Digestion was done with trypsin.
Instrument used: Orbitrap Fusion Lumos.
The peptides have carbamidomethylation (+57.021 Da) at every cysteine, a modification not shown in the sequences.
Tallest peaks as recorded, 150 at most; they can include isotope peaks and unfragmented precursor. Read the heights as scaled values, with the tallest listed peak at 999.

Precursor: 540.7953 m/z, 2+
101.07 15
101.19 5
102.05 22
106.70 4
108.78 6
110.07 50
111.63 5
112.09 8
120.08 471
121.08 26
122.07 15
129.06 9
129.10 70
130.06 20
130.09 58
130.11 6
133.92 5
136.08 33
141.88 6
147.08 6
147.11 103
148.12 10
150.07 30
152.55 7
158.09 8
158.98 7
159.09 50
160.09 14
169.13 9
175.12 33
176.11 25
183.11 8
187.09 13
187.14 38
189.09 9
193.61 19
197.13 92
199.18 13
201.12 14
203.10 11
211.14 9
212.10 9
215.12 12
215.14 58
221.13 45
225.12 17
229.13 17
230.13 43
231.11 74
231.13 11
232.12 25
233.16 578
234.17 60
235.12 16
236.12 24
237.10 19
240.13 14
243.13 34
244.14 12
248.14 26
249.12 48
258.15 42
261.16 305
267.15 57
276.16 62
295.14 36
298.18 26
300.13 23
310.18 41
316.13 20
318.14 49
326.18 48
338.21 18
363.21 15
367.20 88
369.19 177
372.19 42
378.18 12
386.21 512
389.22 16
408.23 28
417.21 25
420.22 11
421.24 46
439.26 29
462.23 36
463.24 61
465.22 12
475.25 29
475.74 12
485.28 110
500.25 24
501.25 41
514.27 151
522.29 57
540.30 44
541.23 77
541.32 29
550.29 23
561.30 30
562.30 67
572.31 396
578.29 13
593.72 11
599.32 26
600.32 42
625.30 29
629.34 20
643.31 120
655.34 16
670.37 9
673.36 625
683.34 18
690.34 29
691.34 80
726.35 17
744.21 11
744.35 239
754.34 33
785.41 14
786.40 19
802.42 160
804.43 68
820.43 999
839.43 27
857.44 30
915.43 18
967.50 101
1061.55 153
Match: LFFTSVPGGR (99%)
Modified residues: none
Molecular formula: C51H77N13O13
Error: -0.3 ppm
Intensity explained: 61%
Bond coverage: 7 of 9
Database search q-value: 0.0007
Measured neutral mass: 1079.576 Da
Residues the ladder does not order: P7-G9
Peak annotations: immonium R-NH3 (112.09), immonium F (120.08), immonium F isotope (121.08), y1-NH3 (158.09), internal-VP-CO (169.13), y1 (175.12), internal-VP (197.13), internal-PGG (212.10), internal-FT-CO (221.13), internal-FT-H2O (231.11), internal-FT-H2O isotope (232.12), a2 (233.16), a2 isotope (234.17), internal-FT (249.12), b2 (261.16), internal-FF-CO (267.15), internal-FF (295.14), y4-NH3 (369.19), y4 (386.21), b3 (408.23), y9-H2O++ (475.25), y9-NH3++ (475.74), y5 (485.28), y6 (572.31), b5-H2O (578.29), y7-H2O (655.34), y7 (673.36), y8-H2O (802.42), y8 (820.43), y9 (967.50)